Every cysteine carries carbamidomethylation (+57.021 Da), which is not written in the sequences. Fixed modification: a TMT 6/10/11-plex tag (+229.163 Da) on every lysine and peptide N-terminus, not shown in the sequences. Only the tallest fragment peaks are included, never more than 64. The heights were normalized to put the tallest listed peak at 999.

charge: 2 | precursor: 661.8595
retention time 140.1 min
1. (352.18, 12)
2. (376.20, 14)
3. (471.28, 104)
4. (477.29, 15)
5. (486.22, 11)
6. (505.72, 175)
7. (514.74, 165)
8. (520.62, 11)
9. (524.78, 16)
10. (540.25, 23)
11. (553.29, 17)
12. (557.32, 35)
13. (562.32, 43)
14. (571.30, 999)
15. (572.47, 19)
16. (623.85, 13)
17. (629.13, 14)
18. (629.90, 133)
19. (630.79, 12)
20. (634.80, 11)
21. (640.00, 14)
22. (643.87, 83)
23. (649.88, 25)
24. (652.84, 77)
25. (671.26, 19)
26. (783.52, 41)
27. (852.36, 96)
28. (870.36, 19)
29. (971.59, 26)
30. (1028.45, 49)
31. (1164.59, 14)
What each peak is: y3 = 352.18; b3 = 471.28; parent-H2O^2 = 652.84; b7 = 783.52; y9 = 852.36; b9 = 971.59; b10 = 1028.45
Top hit: AAVPSGASTGIY
ID confidence: 90%
PTMs: only the fixed ones | Elemental formula: C56[13C]4H96N13[15N]O19 | Share of listed intensity explained: 18% | Bond coverage: 4 of 11 | Peptide ends: one end was not made by the enzyme | Order not shown by the fragments: A1-V3, P4-A7, S8-T9, I11-Y12

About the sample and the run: Source organism: Rattus norvegicus. Rats were fed a choline-deficient L-amino acid-defined (CDAA) diet with cholesterol to induce NASH or a choline-supplemented (CSAA) control diet, and liver and plasma were profiled by TMT proteomics at 12 weeks to find fibrosis-predictive plasma biomarkers. Healthy and diseased animals were distributed equally across TMT plexes, and the results were integrated with liver RNA-Seq and histology. Recorded for this sample: strain: Han Wistar (RjHan:WI); time: 12 weeks on diet; diet: CDAA and CSAA animals mixed in one TMT plex. Enzyme: trypsin. Recorded with CID fragmentation (instrument: Orbitrap Fusion Lumos). Fragments were measured at unit resolution, so match them within 0.5 m/z.